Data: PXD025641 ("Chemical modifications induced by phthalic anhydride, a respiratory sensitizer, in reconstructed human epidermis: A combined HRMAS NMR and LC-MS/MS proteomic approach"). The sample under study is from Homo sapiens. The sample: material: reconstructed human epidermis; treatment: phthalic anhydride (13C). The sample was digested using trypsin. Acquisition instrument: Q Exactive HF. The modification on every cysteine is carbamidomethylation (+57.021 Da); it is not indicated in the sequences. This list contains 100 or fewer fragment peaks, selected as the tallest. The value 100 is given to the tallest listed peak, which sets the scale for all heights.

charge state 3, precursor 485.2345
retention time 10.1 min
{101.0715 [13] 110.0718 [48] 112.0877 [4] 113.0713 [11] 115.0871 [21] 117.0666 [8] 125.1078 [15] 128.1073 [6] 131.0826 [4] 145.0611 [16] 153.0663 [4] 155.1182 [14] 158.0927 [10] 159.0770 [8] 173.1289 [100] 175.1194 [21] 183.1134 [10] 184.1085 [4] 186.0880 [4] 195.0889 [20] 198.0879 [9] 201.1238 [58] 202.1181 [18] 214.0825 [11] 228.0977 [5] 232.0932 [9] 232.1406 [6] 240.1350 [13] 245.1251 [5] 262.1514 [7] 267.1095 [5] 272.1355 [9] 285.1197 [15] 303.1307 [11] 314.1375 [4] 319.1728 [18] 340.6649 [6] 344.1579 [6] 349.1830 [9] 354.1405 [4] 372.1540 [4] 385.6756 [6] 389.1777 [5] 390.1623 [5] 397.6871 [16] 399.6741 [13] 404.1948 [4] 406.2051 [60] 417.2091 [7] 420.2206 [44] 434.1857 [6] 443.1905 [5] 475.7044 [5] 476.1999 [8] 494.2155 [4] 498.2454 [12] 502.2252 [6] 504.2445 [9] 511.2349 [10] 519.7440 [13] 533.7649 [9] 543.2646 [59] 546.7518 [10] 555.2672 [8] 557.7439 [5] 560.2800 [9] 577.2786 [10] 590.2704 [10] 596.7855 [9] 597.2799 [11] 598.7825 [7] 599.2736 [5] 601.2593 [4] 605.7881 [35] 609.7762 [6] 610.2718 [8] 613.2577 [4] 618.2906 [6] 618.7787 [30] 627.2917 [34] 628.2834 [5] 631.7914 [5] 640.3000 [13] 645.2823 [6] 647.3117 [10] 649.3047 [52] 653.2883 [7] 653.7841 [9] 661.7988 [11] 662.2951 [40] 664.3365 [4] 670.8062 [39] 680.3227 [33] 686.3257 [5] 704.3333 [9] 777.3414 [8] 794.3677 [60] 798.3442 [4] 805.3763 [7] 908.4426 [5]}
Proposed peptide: LSGSASR[+0.9840]NHHGSSR [highly likely, 90%]
Modifications: citrullination on R7 | Elemental formula: C56H92N24O22 | Matched intensity: 60% | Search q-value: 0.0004 | Taxon: Homo sapiens | Observed mass: 1452.682 Da
Fragment annotation: 110.0718 = imm. H; 112.0877 = imm. R-NH3; 117.0666 = internal SG-CO; 131.0826 = internal SA-CO; 145.0611 = internal SG; 158.0927 = y1-NH3; 159.0770 = internal SA; 173.1289 = a2; 175.1194 = y1; 183.1134 = b2-H2O; 195.0889 = internal HG; 201.1238 = b2; 214.0825 = internal SGS-H2O; 232.0932 = internal SGS; 240.1350 = b3-H2O; 245.1251 = y2-NH3; 262.1514 = y2; 272.1355 = y5++; 303.1307 = internal SGSA; 340.6649 = y6++; 349.1830 = y3; 389.1777 = y4-NH3; 397.6871 = y7++; 406.2051 = y4; 511.2349 = y9-NH3++; 519.7440 = y9++; 543.2646 = y5; 546.7518 = y10-NH3++; 555.2672 = y10++; 590.2704 = y11-NH3++; 598.7825 = y11++; 618.2906 = y12-H2O++; 618.7787 = y12-NH3++; 627.2917 = y12++; 640.3000 = b13++; 661.7988 = y13-H2O++; 662.2951 = y13-NH3++; 670.8062 = y13++; 680.3227 = y6; 777.3414 = y7-NH3; 794.3677 = y7